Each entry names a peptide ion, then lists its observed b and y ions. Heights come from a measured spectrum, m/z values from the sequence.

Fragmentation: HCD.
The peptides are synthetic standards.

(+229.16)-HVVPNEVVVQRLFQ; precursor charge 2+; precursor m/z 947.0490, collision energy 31
147.076   5 (y(1)), 294.145   3 (y(2)), 367.229   61 (b(1)), 466.298   88 (b(2)), 502.790   3 (b(7)^2)
552.324   5 (b(8)^2), 563.330   2 (y(4)), 565.366   100 (b(3)), 601.858   2 (b(9)^2), 665.888   1 (b(10)^2)
691.389   4 (y(5)), 743.938   9 (b(11)^2), 790.457   4 (y(6)), 800.480   8 (b(12)^2), 874.014   21 (b(13)^2)
889.525   5 (y(7)), 905.504   6 (b(6)), 988.594   9 (y(8)), 1004.573   7 (b(7)), 1103.641   4 (b(8))
1117.636   2 (y(9)), 1202.709   4 (b(9)), 1231.679   3 (y(10)), 1328.732   94 (y(11)), 1427.801   32 (y(12))
1526.869   19 (y(13))

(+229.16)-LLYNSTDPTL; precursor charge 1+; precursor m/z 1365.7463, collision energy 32
330.202   9 (y(3)), 343.254   35 (b(1)), 445.229   2 (y(4)), 456.338   46 (b(2)), 619.402   30 (b(3))
733.445   29 (b(4)), 820.477   16 (b(5)), 921.524   11 (b(6)), 1036.551   100 (b(7)), 1133.604   2 (b(8))
1234.652   4 (b(9))

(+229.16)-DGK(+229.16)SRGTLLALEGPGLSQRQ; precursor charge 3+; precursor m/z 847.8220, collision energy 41
147.076   30 (y(1)), 303.178   24 (y(2)), 345.197   52 (b(1)), 380.242   3 (b(3)^2), 393.217   2 (y(7)^2)
402.219   5 (b(2)), 423.758   3 (b(4)^2), 431.236   12 (y(3)), 501.808   16 (b(5)^2), 518.268   18 (y(4))
530.319   4 (b(6)^2), 580.843   10 (b(7)^2), 631.352   10 (y(5)), 637.385   24 (b(8)^2), 688.374   18 (y(6))
693.927   43 (b(9)^2), 729.446   60 (b(10)^2), 759.477   6 (b(3)), 785.426   27 (y(7)), 785.988   24 (b(11)^2)
842.448   100 (y(8)), 848.479   18 (y(16)^2), 850.509   39 (b(12)^2), 879.020   33 (b(13)^2), 927.546   6 (b(14)^2)
956.057   23 (b(15)^2), 971.490   23 (y(9)), 1012.599   5 (b(16)^2), 1084.575   16 (y(10)), 1099.134   13 (y(19)^2)
1120.144   11 (b(18)^2), 1155.612   19 (y(11)), 1268.696   13 (y(12)), 1273.763   5 (b(8)), 1381.780   5 (y(13))
1539.849   9 (y(15))

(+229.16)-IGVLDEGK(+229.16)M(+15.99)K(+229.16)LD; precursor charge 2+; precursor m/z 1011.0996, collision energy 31
343.254   43 (b(1)), 400.276   17 (b(2)), 499.344   50 (b(3)), 583.354   5 (y(6)^2), 604.387   12 (y(3))
612.428   24 (b(4)), 635.892   7 (b(8)^2), 647.876   47 (y(7)^2), 727.455   100 (b(5)), 751.422   9 (y(4))
761.931   9 (y(9)^2), 839.976   20 (y(11)^2), 856.498   38 (b(6)), 888.039   26 (b(10)^2), 913.519   4 (b(7))
944.581   97 (b(11)^2), 1165.702   14 (y(6)), 1270.777   5 (b(8)), 1294.744   25 (y(7)), 1409.771   10 (y(8))
1678.945   8 (y(11))

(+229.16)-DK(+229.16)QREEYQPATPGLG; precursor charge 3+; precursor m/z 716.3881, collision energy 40
189.123   30 (y(2)), 246.145   13 (y(3)), 343.198   68 (y(4)), 345.197   18 (b(1)), 415.760   1 (b(3)^2)
444.245   5 (y(5)), 493.811   7 (b(4)^2), 558.332   10 (b(5)^2), 622.854   39 (b(6)^2), 702.455   3 (b(2))
704.385   42 (b(7)^2), 768.415   100 (b(8)^2), 816.941   32 (b(9)^2), 852.459   30 (b(10)^2), 902.983   7 (b(11)^2)
980.020   4 (b(13)^2), 1244.700   2 (b(6)), 1407.763   2 (b(7)), 1535.822   3 (b(8))

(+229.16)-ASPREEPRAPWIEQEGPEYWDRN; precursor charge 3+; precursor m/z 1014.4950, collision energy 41
133.061   7 (y(1)), 289.162   100 (y(2)), 301.207   49 (b(1)), 321.200   4 (b(4)^2), 388.239   50 (b(2))
404.189   9 (y(3)), 450.243   24 (b(6)^2), 498.769   5 (b(7)^2), 576.820   35 (b(8)^2), 590.268   7 (y(4))
612.338   5 (b(9)^2), 641.393   14 (b(4)), 753.331   17 (y(5)), 753.904   7 (b(11)^2), 770.436   19 (b(5))
874.968   21 (b(13)^2), 899.478   56 (b(6)), 938.997   5 (b(14)^2), 996.531   7 (b(7)), 1003.518   26 (b(15)^2)
1032.029   10 (b(16)^2), 1036.448   32 (y(8)), 1072.003   14 (y(17)^2), 1145.077   18 (b(18)^2), 1377.161   6 (b(21)^2)

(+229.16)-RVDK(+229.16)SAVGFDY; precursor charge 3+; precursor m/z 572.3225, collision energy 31
182.081   33 (y(1)), 297.108   33 (y(2)), 300.687   26 (b(3)^2), 479.316   11 (b(4)^2), 522.832   7 (b(5)^2)
558.351   33 (b(6)^2), 600.367   15 (b(3)), 607.885   33 (b(7)^2), 636.395   74 (b(8)^2), 709.930   44 (b(9)^2)
767.443   100 (b(10)^2), 1115.593   11 (y(8))

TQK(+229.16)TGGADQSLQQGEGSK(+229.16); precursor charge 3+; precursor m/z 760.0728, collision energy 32
376.276   27 (y(1)), 463.308   19 (y(2)), 494.767   8 (b(8)^2), 520.329   80 (y(3)), 558.796   11 (b(9)^2)
587.371   11 (b(3)), 602.312   29 (b(10)^2), 649.372   24 (y(4)), 658.854   13 (b(11)^2), 688.419   8 (b(4))
706.393   100 (y(5)), 722.883   12 (b(12)^2), 786.913   10 (b(13)^2), 802.462   9 (b(6)), 834.452   54 (y(6))
873.499   13 (b(7)), 962.510   35 (y(7)), 988.526   16 (b(8)), 1075.594   9 (y(8)), 1116.585   9 (b(9))
1203.617   10 (b(10)), 1316.701   10 (b(11))

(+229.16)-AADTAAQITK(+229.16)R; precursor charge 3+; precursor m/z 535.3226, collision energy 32
175.119   40 (y(1)), 301.207   5 (b(1)), 372.244   5 (b(2)), 373.758   10 (y(4)^2), 437.787   8 (y(5)^2)
487.271   33 (b(3)), 508.824   100 (y(7)^2), 559.348   70 (y(8)^2), 588.319   75 (b(4)), 616.862   13 (y(9)^2)
633.424   11 (y(3)), 652.380   20 (y(10)^2), 659.356   53 (b(5)), 715.424   57 (b(10)^2), 730.393   44 (b(6))
858.452   33 (b(7)), 874.567   9 (y(5))

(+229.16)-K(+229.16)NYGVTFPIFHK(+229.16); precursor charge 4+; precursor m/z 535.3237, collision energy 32
257.171   32 (y(2)^2), 330.705   23 (y(3)^2), 351.239   2 (b(2)^2), 376.276   33 (y(1)), 432.771   1 (b(3)^2)
435.774   9 (y(5)^2), 461.282   3 (b(4)^2), 509.308   2 (y(6)^2), 510.816   9 (b(5)^2), 513.335   41 (y(2))
561.340   46 (b(6)^2), 634.874   100 (b(7)^2), 637.877   1 (y(9)^2), 660.403   33 (y(3)), 683.400   9 (b(8)^2)
739.942   39 (b(9)^2), 773.487   5 (y(4)), 813.476   7 (b(10)^2), 870.540   5 (y(5)), 1121.672   1 (b(6))
1268.740   2 (b(7))